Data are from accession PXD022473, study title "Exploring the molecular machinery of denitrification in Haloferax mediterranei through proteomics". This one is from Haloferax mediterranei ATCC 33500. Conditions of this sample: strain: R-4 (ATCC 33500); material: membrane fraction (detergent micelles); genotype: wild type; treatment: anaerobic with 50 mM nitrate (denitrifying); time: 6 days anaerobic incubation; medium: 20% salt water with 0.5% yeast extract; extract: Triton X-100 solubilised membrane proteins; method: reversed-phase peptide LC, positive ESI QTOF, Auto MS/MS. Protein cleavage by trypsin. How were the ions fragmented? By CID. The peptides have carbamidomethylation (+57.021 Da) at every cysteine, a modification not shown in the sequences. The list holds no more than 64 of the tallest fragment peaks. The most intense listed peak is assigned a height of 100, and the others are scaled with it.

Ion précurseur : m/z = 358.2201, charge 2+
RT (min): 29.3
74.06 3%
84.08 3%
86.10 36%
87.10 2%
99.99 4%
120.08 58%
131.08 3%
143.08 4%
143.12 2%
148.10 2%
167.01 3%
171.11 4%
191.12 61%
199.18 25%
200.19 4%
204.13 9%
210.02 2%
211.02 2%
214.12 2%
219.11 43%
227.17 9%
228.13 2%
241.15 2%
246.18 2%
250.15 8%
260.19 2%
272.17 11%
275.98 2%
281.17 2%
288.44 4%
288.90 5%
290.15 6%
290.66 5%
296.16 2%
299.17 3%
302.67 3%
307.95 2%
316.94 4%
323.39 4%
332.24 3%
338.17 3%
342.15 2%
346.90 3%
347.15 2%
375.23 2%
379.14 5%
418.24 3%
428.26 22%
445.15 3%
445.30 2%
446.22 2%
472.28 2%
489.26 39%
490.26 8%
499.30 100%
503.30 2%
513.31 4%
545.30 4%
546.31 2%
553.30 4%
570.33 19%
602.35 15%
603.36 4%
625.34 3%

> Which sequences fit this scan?
LLDAVGK, probable

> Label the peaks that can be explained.
84.08 [immonium K-NH3], 86.10 [immonium L/I], 199.18 [a2], 204.13 [y2], 489.26 [y5], 602.35 [y6]

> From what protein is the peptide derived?
Cell division protein FtsZ (ftsZ, Q9V2S6), residues 205 to 211.